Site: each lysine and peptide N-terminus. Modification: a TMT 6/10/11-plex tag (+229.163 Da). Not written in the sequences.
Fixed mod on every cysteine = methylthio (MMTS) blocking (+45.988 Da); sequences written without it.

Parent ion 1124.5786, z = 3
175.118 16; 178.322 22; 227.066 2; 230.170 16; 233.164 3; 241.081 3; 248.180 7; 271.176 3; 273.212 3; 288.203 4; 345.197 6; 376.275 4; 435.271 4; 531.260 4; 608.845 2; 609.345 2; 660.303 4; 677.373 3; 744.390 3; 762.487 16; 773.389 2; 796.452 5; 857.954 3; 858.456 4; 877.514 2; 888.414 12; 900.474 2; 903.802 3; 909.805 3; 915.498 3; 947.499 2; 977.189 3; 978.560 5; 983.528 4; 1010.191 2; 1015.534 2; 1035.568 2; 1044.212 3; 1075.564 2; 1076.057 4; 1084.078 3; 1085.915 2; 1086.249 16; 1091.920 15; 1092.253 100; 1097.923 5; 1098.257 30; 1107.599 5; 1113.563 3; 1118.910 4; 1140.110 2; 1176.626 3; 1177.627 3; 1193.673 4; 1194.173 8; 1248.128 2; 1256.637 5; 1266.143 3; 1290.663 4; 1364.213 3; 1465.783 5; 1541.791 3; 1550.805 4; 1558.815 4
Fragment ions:
| m/z | ion |
|---|---|
| 175.12 | y(1) |
| 288.20 | y(2) |
| 435.27 | y(3) |
| 762.49 | y(6) |
| 877.51 | y(7) |
| 978.56 | y(8) |
| 1107.60 | y(9) |
| 345.20 | b(1) |
| 531.26 | b(3) |
| 660.30 | b(4) |
| 773.39 | b(5) |
| 888.41 | b(6) |
| 744.39 | b(9)^2 |
| 857.95 | b(11)^2 |
| 271.18 | y(2)-17 |
| 1176.63 | y(10)-98 |
| 1290.66 | y(11)-98 |
| 1193.67 | y(18)-98^2 |
| 1084.08 | b(15)-98^2 |
| 1256.64 | b(18)-98^2 |
| 1091.92 | p-98^3 |
| 1118.91 | p-17^3 |
| 230.17 | tag ion |
| 858.46 | b(11)^2 iso1 |
| 1177.63 | y(10)-98 iso1 |
| 1194.17 | y(18)-98^2 iso1 |
Best candidate: DGEEIDKNQINIRNS(ph)ETDTIIFIR
ID confidence: very high, 99%
Other contenders: n/a
Modified residues: phosphorylation on S15
Elemental formula: C136[13C]8H238N37[15N]2O51P
Theoretical neutral mass: 3370.7176 Da
Error: -1.1 ppm
Explained intensity: 36%

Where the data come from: The biological source of the sample is Mus musculus. Sample details: strain: C57BL/6J; material: quadriceps muscle; extract: TiO2 phosphopeptide enrichment (acetyl-lysine flow-through); sex: female; mixed groups: young, aged, aged + Corylin, pooled reference. Protease: trypsin. The mass spectrometer used for acquisition was Orbitrap Fusion Lumos.